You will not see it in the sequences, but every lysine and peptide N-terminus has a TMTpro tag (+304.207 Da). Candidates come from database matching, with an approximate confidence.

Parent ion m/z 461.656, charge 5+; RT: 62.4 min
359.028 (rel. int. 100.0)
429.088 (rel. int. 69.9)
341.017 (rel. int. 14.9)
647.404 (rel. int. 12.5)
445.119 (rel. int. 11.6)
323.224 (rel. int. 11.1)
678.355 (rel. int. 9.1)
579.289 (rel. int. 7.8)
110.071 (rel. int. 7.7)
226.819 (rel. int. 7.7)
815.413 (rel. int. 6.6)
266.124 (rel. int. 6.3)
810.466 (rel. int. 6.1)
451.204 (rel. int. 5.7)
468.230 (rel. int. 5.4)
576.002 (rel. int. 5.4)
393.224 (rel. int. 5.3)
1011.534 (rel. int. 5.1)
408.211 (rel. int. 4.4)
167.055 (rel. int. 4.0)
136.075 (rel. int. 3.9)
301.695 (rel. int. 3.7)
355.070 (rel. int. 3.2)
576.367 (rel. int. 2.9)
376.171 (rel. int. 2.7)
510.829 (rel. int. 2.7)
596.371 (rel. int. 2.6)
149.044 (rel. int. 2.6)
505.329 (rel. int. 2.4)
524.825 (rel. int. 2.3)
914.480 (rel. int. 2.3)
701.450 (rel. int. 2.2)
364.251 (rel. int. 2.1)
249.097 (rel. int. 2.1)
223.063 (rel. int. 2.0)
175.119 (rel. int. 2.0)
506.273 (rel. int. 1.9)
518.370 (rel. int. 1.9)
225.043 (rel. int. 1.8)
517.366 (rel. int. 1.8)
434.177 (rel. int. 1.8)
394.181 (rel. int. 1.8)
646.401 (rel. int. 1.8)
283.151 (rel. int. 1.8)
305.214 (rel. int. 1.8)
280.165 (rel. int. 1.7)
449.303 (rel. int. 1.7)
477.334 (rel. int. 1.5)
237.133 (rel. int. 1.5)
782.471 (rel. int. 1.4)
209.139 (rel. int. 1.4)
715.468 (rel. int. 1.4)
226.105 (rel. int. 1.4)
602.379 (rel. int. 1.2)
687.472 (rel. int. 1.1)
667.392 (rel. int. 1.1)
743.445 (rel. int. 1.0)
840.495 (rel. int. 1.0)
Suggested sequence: HQQGQPLSLPVHVADAFR, 0.90
Molecular formula: C97[13C]7H163N29[15N]2O28 | Calculated monoisotopic mass: 2303.2459 Da | Cleavages seen: 7 of 17 | Measured neutral mass: 2303.244 Da
Peaks accounted for:
* 175.12 = y1 +R
* 393.22 = y3 +AF
* 579.29 = y5 +AD
* 678.36 = y6 +V
* 815.41 = y7 +H
* 408.21 = y7++
* 914.48 = y8 +V
* 1011.53 = y9 +P
* 506.27 = y9++
* 110.07 = immonium H
* 305.21 = whole tag

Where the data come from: Enzyme used for proteolysis: trypsin. Measurements were performed with Orbitrap Fusion Lumos as the instrument.